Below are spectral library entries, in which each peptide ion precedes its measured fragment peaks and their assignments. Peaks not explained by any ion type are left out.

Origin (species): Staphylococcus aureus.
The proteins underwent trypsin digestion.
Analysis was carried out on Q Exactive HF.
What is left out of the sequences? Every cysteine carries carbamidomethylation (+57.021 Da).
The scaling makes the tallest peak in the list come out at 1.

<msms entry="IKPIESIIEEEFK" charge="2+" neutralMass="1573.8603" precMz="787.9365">
<mass_to_charge>120.081 129.102 130.086 147.113 294.181 405.214 552.267 681.309 794.393 994.510 1123.553 1236.635 1333.689</mass_to_charge>
<rel>0.18 1.00 0.07 0.14 0.11 0.06 0.07 0.09 0.11 0.10 0.16 0.06 0.12</rel>
<annotation>"immonium F" "y1-18" "y1-17" "y1" "y2" "y3-18" "y4" "y5" "y6" "y8" "y9" "y10" "y11"</annotation>
</msms>
Estimated probability: 99%

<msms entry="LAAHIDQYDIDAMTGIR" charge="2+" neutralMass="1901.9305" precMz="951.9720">
<mass_to_charge>136.076 157.134 175.119 185.129 280.140 322.188 345.222 365.230 366.178 393.225 431.193 437.215 446.274 478.314 506.310 577.313 621.336 648.350 763.376 824.393 876.460 991.488 1027.482 1154.551 1265.585 1282.611 1380.611 1397.638 1510.720</mass_to_charge>
<rel>0.72 0.07 0.27 0.13 0.18 0.14 0.09 0.62 0.13 0.75 0.07 0.10 0.11 0.20 0.22 0.07 0.14 0.83 0.15 0.14 0.43 0.27 0.09 0.31 0.19 0.38 0.07 1.00 0.53</rel>
<annotation>"immonium Y" "a2" "y1" "b2" "internal-AAH" "internal-AHI" "y3" "a4" "internal-HID" "b4" "internal-IDAM" "internal-AHID" "y4" "a5" "b5" "y5" "b6" "y6" "y7" "y14(2+)" "y8" "y9" "b9" "y10" "y11-17" "y11" "y12-17" "y12" "y13"</annotation>
</msms>
Estimated probability: 99%